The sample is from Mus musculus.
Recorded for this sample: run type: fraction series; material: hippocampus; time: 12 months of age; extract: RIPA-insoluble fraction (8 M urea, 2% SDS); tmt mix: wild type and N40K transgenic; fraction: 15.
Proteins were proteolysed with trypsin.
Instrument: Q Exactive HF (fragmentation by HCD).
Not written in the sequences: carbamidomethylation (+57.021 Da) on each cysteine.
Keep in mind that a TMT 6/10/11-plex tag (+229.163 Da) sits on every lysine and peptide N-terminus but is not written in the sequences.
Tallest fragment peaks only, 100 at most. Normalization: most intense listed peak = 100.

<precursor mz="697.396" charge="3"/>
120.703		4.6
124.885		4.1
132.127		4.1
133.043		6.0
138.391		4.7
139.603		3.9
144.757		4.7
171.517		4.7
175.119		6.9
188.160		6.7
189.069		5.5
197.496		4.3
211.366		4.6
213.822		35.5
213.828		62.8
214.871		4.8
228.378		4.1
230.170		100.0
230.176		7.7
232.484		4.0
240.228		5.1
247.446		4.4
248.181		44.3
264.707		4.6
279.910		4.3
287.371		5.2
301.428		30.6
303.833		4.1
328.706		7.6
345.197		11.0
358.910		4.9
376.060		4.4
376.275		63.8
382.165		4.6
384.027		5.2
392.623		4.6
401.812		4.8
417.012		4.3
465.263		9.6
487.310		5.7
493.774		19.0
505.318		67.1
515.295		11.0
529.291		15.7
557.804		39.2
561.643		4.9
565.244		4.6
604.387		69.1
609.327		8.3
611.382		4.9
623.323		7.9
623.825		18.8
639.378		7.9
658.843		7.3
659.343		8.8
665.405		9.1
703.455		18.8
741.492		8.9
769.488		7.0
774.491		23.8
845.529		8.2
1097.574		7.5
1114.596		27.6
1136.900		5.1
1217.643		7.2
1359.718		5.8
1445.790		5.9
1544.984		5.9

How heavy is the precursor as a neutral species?
Result 2089.166 Da; calc: (m/z − 1.00728) × 3.

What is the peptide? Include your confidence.
RAAQLCGAGMAAVVEK
Match confidence: confident

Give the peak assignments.
mz,ion
133.043,Imm-C(cam)
189.069,GM internal
230.170,intact tag
328.706,b(4)^2
376.275,y(1)
465.263,b(6)^2
487.310,y(2)-H2O
493.774,b(7)^2
505.318,y(2)
529.291,b(8)^2
557.804,b(9)^2
604.387,y(3)
623.323,b(10)^2
639.378,b(4)-NH3
658.843,b(11)^2
659.343,b(11)^2 iso1
703.455,y(4)
741.492,a(5)
769.488,b(5)
774.491,y(5)
845.529,y(6)
1097.574,b(9)-NH3
1114.596,b(9)

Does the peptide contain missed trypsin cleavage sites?
After R1; 1 in total.

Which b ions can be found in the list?
b4, b5, b6, b7, b8, b9, b10 and b11.

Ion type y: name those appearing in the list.
y1, y2, y3, y4, y5 and y6.